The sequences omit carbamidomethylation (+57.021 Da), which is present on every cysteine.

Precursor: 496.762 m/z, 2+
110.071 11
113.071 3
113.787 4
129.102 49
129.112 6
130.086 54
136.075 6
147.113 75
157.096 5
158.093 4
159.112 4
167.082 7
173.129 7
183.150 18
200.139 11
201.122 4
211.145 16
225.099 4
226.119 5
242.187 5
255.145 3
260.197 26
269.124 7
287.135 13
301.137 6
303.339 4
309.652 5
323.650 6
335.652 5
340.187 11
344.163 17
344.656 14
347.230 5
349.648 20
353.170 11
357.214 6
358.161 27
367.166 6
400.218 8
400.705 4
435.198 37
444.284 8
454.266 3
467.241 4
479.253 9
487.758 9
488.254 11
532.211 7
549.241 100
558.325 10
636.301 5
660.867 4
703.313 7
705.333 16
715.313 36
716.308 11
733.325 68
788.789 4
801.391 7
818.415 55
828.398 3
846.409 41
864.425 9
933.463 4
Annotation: 147.113 = y1, 260.197 = y2, 347.230 = y3, 444.284 = y4, 558.325 = y5, 435.198 = b3, 549.241 = b4, 323.650 = b5++, 733.325 = b6, 367.166 = b6++, 846.409 = b7, 129.102 = y1-H2O, 130.086 = y1-NH3, 242.187 = y2-H2O, 532.211 = b4-NH3, 715.313 = b6-H2O, 716.308 = b6-NH3, 358.161 = b6-H2O++, 828.398 = b7-H2O, 129.112 = a1, 705.333 = a6, 818.415 = a7, 487.758 = precursor-H2O++, 488.254 = precursor-NH3++, 173.129 = internal SL-CO, 201.122 = internal SL, 136.075 = imm(Y)
Proposed peptide: RYDNPSLK [95%]
Mods: none | Matched intensity: 71% | Bonds covered: 5 of 7 | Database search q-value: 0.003 | Observed mass: 991.509 Da

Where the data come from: The enzyme used for digestion was trypsin. The experiment used HCD for fragmentation.